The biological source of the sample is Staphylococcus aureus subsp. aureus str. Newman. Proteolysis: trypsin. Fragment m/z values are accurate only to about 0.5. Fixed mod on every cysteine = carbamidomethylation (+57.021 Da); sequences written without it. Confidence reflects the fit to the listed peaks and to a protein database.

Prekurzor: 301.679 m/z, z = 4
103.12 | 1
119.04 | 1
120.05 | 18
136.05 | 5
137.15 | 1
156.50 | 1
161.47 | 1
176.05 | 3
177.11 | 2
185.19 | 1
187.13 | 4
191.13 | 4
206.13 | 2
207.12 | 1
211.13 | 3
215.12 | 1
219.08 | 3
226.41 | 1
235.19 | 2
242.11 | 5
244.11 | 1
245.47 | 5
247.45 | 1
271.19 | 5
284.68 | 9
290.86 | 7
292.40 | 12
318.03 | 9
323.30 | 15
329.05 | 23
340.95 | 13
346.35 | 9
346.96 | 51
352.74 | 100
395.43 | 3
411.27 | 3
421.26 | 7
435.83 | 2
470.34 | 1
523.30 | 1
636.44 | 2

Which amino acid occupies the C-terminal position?
Arginine (R).

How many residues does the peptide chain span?
10 amino acid residues.

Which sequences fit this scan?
{"FADK[Label:13C(6)15N(2)]VTIVHR[Label:13C(6)15N(4)]": "99%"}

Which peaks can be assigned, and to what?
* 120.05 = F immonium
* 191.13 = a2
* 211.13 = y3 2+
* 219.08 = b2
* 318.03 = y5 2+
* 340.95 = b9 3+
* 346.96 = y9-H2O 3+
* 352.74 = y9 3+
* 421.26 = y3

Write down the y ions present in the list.
y3, y5 and y9.

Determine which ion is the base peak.
The peak at m/z 352.74 comes from y9 3+, that is, the last 9 residues (ADKVTIVHR), charge 3+.

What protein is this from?
Thioredoxin reductase (trxB, P66010), residues 166 to 175.